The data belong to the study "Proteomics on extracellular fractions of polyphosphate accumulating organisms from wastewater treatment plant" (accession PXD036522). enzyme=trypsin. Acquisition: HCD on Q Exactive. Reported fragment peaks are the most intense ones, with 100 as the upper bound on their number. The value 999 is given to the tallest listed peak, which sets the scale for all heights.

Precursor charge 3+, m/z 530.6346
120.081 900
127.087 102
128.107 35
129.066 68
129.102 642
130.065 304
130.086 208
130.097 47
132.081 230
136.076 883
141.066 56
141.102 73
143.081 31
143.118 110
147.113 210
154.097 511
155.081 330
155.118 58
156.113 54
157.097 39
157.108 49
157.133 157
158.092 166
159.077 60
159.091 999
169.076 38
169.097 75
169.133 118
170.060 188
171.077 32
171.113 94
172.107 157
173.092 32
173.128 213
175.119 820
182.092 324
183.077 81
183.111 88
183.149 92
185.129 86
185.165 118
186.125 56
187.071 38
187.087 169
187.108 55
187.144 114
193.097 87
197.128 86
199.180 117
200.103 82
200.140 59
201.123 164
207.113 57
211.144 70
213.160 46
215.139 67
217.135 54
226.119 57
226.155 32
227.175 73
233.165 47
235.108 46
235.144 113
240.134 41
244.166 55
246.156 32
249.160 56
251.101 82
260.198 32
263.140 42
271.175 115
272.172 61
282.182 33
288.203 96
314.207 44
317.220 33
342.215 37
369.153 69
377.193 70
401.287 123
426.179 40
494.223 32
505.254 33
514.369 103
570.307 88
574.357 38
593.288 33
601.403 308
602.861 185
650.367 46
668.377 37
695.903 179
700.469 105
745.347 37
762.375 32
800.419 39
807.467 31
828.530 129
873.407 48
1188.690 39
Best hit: QAWGYRQVSLLLR (99%)
PTMs: none; Calculated mass: 1588.8838 Da; Error: -1.1 ppm; Bond coverage: 10 of 12; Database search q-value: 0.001
Fragment ions:
immonium Y	136.076
y1-H2O	157.108
y1-NH3	158.092
immonium W	159.091
a2	172.107
y1	175.119
b2-H2O	182.092
b2-NH3	183.077
b2	200.103
y2-NH3	271.175
y2	288.203
internal SLL	314.207
b3-NH3	369.153
internal GYR	377.193
y3	401.287
b4-NH3	426.179
internal GYRQ	505.254
y4	514.369
y9++	574.357
y5	601.403
y10++	602.861
y11++	695.903
y6	700.469
b6-NH3	745.347
b6	762.375
y7	828.530
b7-NH3	873.407